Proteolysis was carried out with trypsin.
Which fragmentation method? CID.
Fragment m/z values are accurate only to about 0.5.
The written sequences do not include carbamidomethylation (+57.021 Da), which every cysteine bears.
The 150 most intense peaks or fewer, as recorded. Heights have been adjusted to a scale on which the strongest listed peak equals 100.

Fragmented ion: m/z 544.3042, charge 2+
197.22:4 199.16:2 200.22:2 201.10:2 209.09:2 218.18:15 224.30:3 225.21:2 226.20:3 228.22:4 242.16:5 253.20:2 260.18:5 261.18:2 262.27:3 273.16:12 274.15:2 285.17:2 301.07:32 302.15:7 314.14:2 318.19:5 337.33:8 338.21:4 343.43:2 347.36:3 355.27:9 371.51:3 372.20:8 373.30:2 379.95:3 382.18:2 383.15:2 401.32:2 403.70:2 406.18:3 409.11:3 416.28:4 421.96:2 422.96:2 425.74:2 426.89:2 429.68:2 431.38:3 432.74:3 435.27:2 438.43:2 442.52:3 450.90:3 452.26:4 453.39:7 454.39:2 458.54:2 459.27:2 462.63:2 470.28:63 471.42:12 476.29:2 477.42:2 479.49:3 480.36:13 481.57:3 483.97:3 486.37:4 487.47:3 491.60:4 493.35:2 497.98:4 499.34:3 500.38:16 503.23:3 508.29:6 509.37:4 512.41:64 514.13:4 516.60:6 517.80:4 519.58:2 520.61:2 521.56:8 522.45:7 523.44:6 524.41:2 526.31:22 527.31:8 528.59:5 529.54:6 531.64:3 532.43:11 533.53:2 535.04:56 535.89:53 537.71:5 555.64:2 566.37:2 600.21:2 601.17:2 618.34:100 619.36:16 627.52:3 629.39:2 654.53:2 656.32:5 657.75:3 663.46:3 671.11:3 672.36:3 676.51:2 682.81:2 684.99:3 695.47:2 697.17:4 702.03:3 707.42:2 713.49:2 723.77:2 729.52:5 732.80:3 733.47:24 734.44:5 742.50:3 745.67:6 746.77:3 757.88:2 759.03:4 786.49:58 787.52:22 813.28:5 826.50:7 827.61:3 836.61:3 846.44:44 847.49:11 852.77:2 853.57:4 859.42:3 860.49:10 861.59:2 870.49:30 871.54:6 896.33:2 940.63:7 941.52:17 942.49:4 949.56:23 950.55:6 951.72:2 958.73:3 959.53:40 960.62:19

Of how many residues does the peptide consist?
10 residues long.

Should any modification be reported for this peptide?
Nope.

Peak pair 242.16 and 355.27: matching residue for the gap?
The residue matching the gap of 113.11 is leucine or isoleucine (L/I), residue mass 113.08.

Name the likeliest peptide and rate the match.
KLIDPSSEAK
Confidence: 0.99

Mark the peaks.
618.34 y6; 470.28 b4; 535.04 parent-18^2; 846.44 y8; 959.53 y9; 870.49 b8; 733.47 y7; 960.62 y9 13C; 941.52 b9; 619.36 y6 13C; 218.18 y2; 480.36 y9^2; 471.42 b4 13C; 847.49 y8 13C; 355.27 b3; 337.33 b3-18; 453.39 b4-17; 871.54 b8 13C; 242.16 b2; 734.44 y7 13C; 503.23 y5-18; 454.39 b4-17 13C

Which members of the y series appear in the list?
y2, y6, y7, y8 and y9.

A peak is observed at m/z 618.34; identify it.
At m/z 618.34 the ion is y6, which denotes the last 6 residues (PSSEAK), charge 1+.

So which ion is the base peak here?
m/z 618.34 is due to y6, that is, the last 6 residues (PSSEAK), charge 1+.